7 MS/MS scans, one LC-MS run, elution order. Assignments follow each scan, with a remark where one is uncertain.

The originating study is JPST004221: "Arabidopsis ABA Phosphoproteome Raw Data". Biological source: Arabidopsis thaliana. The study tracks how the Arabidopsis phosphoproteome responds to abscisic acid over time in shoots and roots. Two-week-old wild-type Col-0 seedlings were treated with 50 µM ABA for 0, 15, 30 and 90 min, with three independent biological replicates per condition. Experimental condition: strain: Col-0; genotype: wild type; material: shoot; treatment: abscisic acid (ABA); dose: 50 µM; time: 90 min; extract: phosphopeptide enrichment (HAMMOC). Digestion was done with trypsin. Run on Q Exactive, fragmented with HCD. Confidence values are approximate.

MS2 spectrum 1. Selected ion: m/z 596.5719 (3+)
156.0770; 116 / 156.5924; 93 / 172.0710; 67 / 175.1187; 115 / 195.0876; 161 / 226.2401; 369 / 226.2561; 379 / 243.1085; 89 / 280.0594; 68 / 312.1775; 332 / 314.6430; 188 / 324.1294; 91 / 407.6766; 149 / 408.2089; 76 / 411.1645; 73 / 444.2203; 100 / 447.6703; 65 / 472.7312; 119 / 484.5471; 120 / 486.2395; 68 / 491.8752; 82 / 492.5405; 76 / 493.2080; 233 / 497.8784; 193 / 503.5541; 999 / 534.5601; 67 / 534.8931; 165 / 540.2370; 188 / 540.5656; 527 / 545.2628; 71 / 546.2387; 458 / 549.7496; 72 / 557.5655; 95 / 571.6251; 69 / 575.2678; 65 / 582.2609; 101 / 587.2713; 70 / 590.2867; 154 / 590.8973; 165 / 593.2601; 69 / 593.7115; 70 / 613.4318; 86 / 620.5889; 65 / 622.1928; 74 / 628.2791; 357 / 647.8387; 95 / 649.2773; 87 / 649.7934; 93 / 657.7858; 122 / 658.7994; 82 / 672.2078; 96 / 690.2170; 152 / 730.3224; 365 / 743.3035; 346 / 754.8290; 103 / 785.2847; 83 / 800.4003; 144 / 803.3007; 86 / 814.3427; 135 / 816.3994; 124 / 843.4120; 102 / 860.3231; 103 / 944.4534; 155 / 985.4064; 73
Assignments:
m/z 175.1187: y1
m/z 312.1775: y2
m/z 156.5924: y2++
m/z 628.2791: y5
m/z 314.6430: y5++
m/z 743.3035: y6
m/z 814.3427: y7
m/z 407.6766: y7++
m/z 985.4064: y9
m/z 493.2080: y9++
m/z 549.7496: y10++
m/z 593.2601: y11++
m/z 657.7858: y12++
m/z 484.5471: y13+++
m/z 754.8290: y14++
m/z 503.5541: y14+++
m/z 546.2387: y15+++
m/z 280.0594: b2
m/z 690.2170: b6
m/z 803.3007: b7
m/z 860.3231: b8
m/z 649.2773: y12-NH3++
m/z 672.2078: b6-H2O
m/z 785.2847: b7-H2O
m/z 590.8973: precursor-NH3+++
m/z 243.1085: internal-GNA
m/z 324.1294: internal-GHE
m/z 411.1645: internal-GHES
Peptide: C(+47.98)QGHESLGNADSNDHR - 85%; or another sequence or form - 15%
Modified residues: trioxidation on C1; Precursor mass error: +0.8 ppm; Precursor neutral mass: 1786.694 Da; Residues the ladder does not order: S12-D14

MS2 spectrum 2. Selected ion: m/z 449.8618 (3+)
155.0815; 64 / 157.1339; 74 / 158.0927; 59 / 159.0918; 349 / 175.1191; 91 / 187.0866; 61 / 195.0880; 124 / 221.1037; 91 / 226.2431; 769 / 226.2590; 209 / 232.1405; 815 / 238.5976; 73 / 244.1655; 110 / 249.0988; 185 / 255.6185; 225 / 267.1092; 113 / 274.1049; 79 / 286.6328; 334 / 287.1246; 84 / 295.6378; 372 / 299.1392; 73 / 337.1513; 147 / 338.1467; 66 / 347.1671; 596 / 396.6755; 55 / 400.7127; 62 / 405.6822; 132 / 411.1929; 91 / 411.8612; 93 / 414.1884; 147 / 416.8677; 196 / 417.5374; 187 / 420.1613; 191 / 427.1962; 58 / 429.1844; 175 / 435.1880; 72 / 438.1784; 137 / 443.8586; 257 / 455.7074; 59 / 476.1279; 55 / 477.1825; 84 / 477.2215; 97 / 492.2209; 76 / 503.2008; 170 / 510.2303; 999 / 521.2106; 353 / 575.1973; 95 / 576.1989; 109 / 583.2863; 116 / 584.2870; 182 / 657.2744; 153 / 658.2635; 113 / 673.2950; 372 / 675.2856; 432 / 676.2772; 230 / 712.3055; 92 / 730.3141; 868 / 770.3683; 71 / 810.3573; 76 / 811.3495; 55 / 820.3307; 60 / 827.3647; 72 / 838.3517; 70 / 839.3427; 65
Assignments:
m/z 175.1191: y1
m/z 232.1405: y2
m/z 347.1671: y3
m/z 510.2303: y4
m/z 255.6185: y4++
m/z 673.2950: y5
m/z 337.1513: y5++
m/z 730.3141: y6
m/z 827.3647: y7
m/z 414.1884: y7++
m/z 455.7074: y8++
m/z 267.1092: b2
m/z 438.1784: b4
m/z 521.2106: b5
m/z 675.2856: b7
m/z 338.1467: b7++
m/z 838.3517: b8
m/z 158.0927: y1-NH3
m/z 492.2209: y4-H2O
m/z 712.3055: y6-H2O
m/z 249.0988: b2-H2O
m/z 420.1613: b4-H2O
m/z 503.2008: b5-H2O
m/z 657.2744: b7-H2O
m/z 658.2635: b7-NH3
m/z 820.3307: b8-H2O
m/z 810.3573: a8
m/z 443.8586: precursor-H2O+++
m/z 155.0815: internal-PG
m/z 195.0880: internal-HG
Peptide: EHGNT(-18.01)PGYYDGR - 90%
Modified residues: dehydration on T5; Precursor mass error: -0.3 ppm; Precursor neutral mass: 1346.564 Da; Residues the ladder does not order: E1-H2, G3-N4

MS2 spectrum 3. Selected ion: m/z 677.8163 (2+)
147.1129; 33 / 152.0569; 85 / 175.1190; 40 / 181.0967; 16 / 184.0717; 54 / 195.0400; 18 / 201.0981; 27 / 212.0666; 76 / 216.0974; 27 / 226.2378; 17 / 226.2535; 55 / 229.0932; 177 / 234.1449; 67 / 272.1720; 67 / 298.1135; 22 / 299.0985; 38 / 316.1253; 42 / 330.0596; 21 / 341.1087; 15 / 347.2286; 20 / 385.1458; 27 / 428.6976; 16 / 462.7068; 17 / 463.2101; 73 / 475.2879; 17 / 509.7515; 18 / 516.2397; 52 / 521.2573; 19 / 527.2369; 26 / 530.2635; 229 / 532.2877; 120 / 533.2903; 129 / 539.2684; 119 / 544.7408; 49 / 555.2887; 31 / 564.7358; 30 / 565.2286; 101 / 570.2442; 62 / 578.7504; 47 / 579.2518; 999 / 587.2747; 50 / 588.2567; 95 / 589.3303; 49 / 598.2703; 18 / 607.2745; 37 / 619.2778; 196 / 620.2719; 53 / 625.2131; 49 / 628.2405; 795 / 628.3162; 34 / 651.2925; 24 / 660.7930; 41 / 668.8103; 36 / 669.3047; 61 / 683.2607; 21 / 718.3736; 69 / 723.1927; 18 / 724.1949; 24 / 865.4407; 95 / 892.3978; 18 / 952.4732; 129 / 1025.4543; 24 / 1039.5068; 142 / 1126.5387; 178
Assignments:
m/z 147.1129: y1
m/z 234.1449: y2
m/z 347.2286: y3
m/z 475.2879: y4
m/z 589.3303: y5
m/z 718.3736: y6
m/z 865.4407: y7
m/z 952.4732: y8
m/z 1039.5068: y9
m/z 1126.5387: y10
m/z 229.0932: b2
m/z 316.1253: b3
m/z 212.0666: b2-NH3
m/z 298.1135: b3-H2O
m/z 299.0985: b3-NH3
m/z 385.1458: b4-H2O
m/z 201.0981: a2
m/z 668.8103: precursor-H2O++
m/z 669.3047: precursor-NH3++
Peptide: NNSSSFENQLSK - 99%
Modified residues: none; Precursor mass error: +1.5 ppm; Precursor neutral mass: 1353.618 Da; Residues the ladder does not order: none

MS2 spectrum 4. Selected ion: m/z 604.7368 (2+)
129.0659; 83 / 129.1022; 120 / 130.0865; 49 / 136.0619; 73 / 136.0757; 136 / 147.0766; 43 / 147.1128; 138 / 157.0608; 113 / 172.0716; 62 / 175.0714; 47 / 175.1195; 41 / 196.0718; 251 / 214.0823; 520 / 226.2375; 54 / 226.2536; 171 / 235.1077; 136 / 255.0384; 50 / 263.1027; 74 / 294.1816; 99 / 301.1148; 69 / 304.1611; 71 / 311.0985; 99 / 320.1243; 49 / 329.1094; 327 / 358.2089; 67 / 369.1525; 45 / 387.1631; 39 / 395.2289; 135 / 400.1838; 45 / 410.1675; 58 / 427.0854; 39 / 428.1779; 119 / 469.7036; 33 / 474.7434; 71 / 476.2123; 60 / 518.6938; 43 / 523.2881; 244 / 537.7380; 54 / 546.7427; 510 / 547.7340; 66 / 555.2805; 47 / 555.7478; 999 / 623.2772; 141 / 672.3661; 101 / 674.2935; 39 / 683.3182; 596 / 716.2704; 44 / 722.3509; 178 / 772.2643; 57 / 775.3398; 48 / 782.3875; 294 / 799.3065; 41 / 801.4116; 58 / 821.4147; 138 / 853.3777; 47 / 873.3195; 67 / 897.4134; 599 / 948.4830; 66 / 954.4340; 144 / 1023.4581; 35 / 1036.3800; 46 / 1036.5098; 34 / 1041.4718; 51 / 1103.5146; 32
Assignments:
m/z 147.1128: y1
m/z 294.1816: y2
m/z 395.2289: y3
m/z 523.2881: y5
m/z 683.3182: y6
m/z 782.3875: y7
m/z 897.4134: y8
m/z 954.4340: y9
m/z 1041.4718: y10
m/z 255.0384: b2
m/z 427.0854: b4
m/z 129.1022: y1-H2O
m/z 130.0865: y1-NH3
m/z 1023.4581: y10-H2O
m/z 157.0608: b2-H3PO4
m/z 214.0823: b3-H3PO4
m/z 329.1094: b4-H3PO4
m/z 428.1779: b5-H3PO4
m/z 716.2704: b8-H3PO4
m/z 555.7478: precursor-H3PO4++
m/z 129.0659: internal-GA
Peptide: S(+79.97)SGDVC(+57.02)GATFK - 85%; or SS(+79.97)GDVC(+57.02)GATFK - 10%
The site of the modification is ambiguous.
Modified residues: phosphorylation on S1 and carbamidomethylation on C6; Precursor mass error: +0.8 ppm; Precursor neutral mass: 1207.459 Da; Residues the ladder does not order: G7-A8

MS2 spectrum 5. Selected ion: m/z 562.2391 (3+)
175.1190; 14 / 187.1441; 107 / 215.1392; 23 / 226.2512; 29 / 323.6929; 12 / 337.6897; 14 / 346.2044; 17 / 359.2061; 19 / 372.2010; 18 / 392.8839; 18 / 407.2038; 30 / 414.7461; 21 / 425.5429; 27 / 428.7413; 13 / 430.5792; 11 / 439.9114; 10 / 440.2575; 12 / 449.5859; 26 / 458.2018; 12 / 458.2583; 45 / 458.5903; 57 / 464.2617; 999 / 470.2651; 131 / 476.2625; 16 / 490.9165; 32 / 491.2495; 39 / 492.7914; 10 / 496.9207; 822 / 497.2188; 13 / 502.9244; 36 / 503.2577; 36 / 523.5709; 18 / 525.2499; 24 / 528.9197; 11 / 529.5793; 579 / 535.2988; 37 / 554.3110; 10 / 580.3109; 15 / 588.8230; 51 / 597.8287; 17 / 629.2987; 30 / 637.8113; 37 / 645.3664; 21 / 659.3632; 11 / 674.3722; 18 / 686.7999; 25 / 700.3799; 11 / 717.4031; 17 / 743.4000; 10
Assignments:
m/z 175.1190: y1
m/z 215.1392: b2
m/z 407.2038: y3-H3PO4
m/z 535.2988: y4-H3PO4
m/z 525.2499: y8-H3PO4++
m/z 686.7999: y10-H3PO4++
m/z 440.2575: b4-H3PO4
m/z 674.3722: b6-H3PO4
m/z 337.6897: b6-H3PO4++
m/z 187.1441: a2
m/z 529.5793: precursor-H3PO4+++
Peptide: TLS(+79.97)RPHS(+79.97)IKYS(+79.97)R - 70%; or another sequence or form - 30%
Precursor neutral mass: 1683.695 Da

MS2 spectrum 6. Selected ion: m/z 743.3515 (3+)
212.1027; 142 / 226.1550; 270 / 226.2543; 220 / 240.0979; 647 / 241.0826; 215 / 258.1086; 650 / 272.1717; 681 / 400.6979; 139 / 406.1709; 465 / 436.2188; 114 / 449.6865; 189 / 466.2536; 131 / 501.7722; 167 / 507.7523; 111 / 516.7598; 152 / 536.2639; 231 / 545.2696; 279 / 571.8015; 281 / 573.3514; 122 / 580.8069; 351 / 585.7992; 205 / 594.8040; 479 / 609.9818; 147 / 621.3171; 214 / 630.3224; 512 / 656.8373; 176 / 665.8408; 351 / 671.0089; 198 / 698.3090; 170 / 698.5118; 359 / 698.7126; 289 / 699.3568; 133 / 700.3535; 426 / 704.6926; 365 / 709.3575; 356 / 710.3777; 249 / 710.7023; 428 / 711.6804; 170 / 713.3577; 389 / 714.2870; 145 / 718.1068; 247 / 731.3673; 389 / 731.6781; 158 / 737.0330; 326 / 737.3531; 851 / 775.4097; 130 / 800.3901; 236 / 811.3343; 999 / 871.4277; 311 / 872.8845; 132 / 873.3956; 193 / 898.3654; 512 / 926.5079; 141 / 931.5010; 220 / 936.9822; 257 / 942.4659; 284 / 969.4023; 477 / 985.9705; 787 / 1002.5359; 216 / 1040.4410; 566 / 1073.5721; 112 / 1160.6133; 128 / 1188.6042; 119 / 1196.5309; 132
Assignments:
m/z 272.1717: y2
m/z 714.2870: y6
m/z 811.3343: y7
m/z 406.1709: y7++
m/z 898.3654: y8
m/z 449.6865: y8++
m/z 969.4023: y9
m/z 1040.4410: y10
m/z 1196.5309: y12
m/z 873.3956: y17++
m/z 985.9705: y19++
m/z 258.1086: b2
m/z 516.7598: b9++
m/z 545.2696: b10++
m/z 1188.6042: b11
m/z 594.8040: b11++
m/z 630.3224: b12++
m/z 665.8408: b13++
m/z 709.3575: b14++
m/z 713.3577: y7-H3PO4
m/z 800.3901: y8-H3PO4
m/z 400.6979: y8-H3PO4++
m/z 871.4277: y9-H3PO4
m/z 436.2188: y9-H3PO4++
m/z 942.4659: y10-H3PO4
m/z 936.9822: y19-H3PO4++
m/z 240.0979: b2-H2O
m/z 241.0826: b2-NH3
m/z 699.3568: b6-H2O
m/z 507.7523: b9-H2O++
m/z 536.2639: b10-H2O++
m/z 585.7992: b11-H2O++
m/z 621.3171: b12-H2O++
m/z 656.8373: b13-H2O++
m/z 1160.6133: a11
m/z 737.3531: precursor-H2O+++
m/z 226.1550: internal-PK
m/z 573.3514: internal-PKPHL
Peptide: EQPKPHLSN(+0.98)GVAASPTS(+79.97)SSPR - 90%
Modified residues: deamidation on N9 and phosphorylation on S17; Precursor mass error: +2.5 ppm; Precursor neutral mass: 2227.033 Da; Residues the ladder does not order: E1-Q2, P3-K4, P5-N9, T16-S19, P20-R21

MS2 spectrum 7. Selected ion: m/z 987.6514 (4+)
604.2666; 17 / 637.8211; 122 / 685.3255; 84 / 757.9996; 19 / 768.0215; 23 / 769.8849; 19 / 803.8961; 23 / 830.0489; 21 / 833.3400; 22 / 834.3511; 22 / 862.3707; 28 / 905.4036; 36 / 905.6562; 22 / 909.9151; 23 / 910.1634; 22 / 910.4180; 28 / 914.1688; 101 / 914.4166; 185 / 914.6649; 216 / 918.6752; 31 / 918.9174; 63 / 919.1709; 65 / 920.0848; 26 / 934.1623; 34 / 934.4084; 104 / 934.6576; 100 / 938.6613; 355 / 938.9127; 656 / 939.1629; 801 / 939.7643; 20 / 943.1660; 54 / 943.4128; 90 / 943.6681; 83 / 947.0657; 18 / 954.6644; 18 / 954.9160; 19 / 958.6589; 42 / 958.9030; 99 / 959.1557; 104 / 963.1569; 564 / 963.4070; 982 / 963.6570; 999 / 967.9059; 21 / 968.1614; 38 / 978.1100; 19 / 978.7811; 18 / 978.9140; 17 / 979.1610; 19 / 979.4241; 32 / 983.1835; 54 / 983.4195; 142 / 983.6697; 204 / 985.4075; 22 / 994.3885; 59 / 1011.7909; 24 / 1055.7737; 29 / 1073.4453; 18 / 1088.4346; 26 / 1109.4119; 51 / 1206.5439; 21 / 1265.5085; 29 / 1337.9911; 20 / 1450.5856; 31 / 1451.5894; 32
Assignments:
m/z 604.2666: y5
m/z 834.3511: y7
m/z 994.3885: y8
m/z 1109.4119: y9
m/z 1265.5085: y11
m/z 1450.5856: y13
m/z 1073.4453: y19++
m/z 1088.4346: y29+++
m/z 685.3255: b6
m/z 637.8211: b12++
m/z 833.3400: b22+++
m/z 947.0657: b26+++
m/z 985.4075: b27+++
m/z 963.1569: precursor-H3PO4++++
m/z 963.4070: precursor-H3PO4++++ M+1
m/z 963.6570: precursor-H3PO4++++ M+2
m/z 1451.5894: y13 M+1
Peptide: STRPQDAGPHARPPS(+79.97)S(+79.97)SGRS(+79.97)VEGQGVDC(+57.02)TEEANDR - 25%; or STRPQDAGPHARPPS(+79.97)SS(+79.97)GRS(+79.97)VEGQGVDC(+57.02)TEEANDR - 20%; or STRPQDAGPHARPPS(+79.97)S(+79.97)S(+79.97)GRSVEGQGVDC(+57.02)TEEANDR - 20%; or STRPQDAGPHARPPSS(+79.97)S(+79.97)GRS(+79.97)VEGQGVDC(+57.02)TEEANDR - 20%; or another sequence or form - 15%
The site of the modification is ambiguous.
Precursor neutral mass: 3946.576 Da